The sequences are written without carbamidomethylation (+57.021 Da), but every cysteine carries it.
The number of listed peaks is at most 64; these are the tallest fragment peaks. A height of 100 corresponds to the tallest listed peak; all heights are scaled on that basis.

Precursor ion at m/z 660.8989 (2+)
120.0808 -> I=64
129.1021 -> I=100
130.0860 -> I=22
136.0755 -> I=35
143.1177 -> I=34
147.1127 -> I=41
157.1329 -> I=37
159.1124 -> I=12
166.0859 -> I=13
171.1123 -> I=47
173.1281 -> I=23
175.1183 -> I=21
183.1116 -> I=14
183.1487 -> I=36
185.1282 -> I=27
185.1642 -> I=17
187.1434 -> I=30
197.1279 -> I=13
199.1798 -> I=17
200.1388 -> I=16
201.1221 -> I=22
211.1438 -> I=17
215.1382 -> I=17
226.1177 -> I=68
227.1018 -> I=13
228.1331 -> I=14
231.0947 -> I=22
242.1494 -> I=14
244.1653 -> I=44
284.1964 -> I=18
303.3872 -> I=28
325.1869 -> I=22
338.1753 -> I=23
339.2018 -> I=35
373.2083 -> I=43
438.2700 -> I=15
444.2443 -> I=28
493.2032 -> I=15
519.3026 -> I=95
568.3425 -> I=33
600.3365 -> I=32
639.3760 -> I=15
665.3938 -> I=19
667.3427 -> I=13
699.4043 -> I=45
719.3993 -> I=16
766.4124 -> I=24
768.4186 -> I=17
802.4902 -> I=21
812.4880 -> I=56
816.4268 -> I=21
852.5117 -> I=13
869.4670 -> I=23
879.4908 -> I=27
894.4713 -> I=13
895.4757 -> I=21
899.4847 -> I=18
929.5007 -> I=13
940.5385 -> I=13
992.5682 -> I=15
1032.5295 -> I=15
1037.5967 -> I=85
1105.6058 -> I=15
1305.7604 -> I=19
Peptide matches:
* GLLPQIVGVAPEK: 99%
PTMs: none
Formula: C61H105N15O17
Monoisotopic mass: 1319.7813 Da
Neutral mass: 1319.783 Da
Order not shown by the fragments: G1-L2, G8-V9, P11-E12
Labelled peaks:
* 129.1021 = y1-H2O
* 519.3026 = y10 2+
* 1037.5967 = y10
* 812.4880 = y8
* 171.1123 = b2
* 699.4043 = y7
* 373.2083 = y3
* 147.1127 = y1
* 339.2018 = internal-LPQ
* 143.1177 = a2
* 600.3365 = y6
* 444.2443 = y4
* 325.1869 = internal-GVAP
* 130.0860 = y1-NH3
* 284.1964 = b3
* 438.2700 = internal-PQIV
* 228.1331 = internal-GVA
* 940.5385 = y9

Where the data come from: Digestion enzyme: trypsin. Peptide fragmentation: HCD.